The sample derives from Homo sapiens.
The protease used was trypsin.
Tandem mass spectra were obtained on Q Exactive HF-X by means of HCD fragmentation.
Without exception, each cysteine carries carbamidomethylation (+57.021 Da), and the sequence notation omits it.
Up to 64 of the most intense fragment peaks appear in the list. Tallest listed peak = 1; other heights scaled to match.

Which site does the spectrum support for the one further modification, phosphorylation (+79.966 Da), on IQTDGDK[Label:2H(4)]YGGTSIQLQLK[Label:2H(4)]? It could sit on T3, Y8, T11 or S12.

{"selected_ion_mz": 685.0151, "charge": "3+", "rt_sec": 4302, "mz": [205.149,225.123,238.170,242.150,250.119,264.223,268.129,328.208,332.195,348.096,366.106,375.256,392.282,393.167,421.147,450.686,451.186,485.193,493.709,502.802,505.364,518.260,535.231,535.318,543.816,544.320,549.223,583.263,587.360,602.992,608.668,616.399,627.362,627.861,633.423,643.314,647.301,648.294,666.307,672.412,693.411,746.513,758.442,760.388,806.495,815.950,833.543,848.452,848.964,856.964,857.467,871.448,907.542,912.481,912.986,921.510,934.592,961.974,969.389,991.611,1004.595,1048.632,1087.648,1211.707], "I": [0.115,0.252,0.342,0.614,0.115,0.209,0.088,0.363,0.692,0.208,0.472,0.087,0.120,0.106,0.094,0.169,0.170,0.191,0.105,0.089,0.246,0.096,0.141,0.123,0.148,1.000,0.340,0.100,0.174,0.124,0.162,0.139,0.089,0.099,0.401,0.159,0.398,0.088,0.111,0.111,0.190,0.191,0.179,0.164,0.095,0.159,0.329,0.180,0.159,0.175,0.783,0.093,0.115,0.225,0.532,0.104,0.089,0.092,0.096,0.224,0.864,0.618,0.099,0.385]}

The evidence from y14++ at 758.442, y15++ at 815.950 and y11 at 1211.707 fits T3 and not Y8. The signal assigned to y9 at 991.611, y10 at 1048.632 and y11 at 1211.707 is compatible with T3 and not with T11. Modification at T3 explains y7 at 833.543, y10 at 1048.632 and y11 at 1211.707; modification at S12 does not. IQT[Phospho]DGDK[Label:2H(4)]YGGTSIQLQLK[Label:2H(4)], with T3 as the site.

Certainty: 0.90
Ion assignments: 264.223 = y2; 392.282 = y3; 505.364 = y4; 633.423 = y5; 746.513 = y6; 833.543 = y7; 934.592 = y8; 991.611 = y9; 1048.632 = y10; 1211.707 = y11; 672.412 = y12++; 758.442 = y14++; 815.950 = y15++; 242.150 = b2; 375.256 = y3-NH3; 616.399 = y5-NH3; 857.467 = y16-H3PO4++; 921.510 = y17-H3PO4++; 961.974 = y17-NH3++; 225.123 = b2-NH3